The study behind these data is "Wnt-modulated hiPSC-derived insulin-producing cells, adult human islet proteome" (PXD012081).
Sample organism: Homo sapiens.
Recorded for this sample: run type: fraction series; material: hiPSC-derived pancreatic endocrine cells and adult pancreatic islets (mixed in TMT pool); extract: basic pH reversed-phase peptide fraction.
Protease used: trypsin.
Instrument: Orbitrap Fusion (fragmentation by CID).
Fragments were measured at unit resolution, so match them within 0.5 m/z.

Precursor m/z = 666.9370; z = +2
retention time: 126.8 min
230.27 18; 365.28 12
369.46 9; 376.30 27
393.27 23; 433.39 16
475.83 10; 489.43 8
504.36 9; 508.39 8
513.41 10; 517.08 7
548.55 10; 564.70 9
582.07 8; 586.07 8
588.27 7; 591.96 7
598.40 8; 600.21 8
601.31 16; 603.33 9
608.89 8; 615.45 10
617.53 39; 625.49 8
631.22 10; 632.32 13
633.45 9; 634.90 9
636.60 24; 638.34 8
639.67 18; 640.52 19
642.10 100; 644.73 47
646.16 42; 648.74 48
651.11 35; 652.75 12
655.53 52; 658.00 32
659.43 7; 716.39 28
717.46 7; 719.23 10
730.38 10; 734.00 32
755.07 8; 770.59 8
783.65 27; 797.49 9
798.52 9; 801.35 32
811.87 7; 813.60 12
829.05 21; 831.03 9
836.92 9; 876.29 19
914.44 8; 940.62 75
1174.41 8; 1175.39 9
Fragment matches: y1 at 376.30, y2 at 504.36, y3 at 617.53, y4 at 730.38, y6 at 940.62, b1 at 393.27, b3 at 603.33, b4 at 716.39, a1 at 365.28, precursor-H2O^2 at 658.00, b4 iso1 at 717.46
Interpretation: [TMT6plex]-YPLLLQK[TMT6plex]
Estimated probability: 0.90
Elemental formula: C59[13C]8H111N11[15N]2O14; Calculated monoisotopic mass: 1331.8583 Da; Precursor mass error: +0.9 ppm; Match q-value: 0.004; Protein match: Rho guanine nucleotide exchange factor 37 (ARHGEF37, A1IGU5); Location: 175-181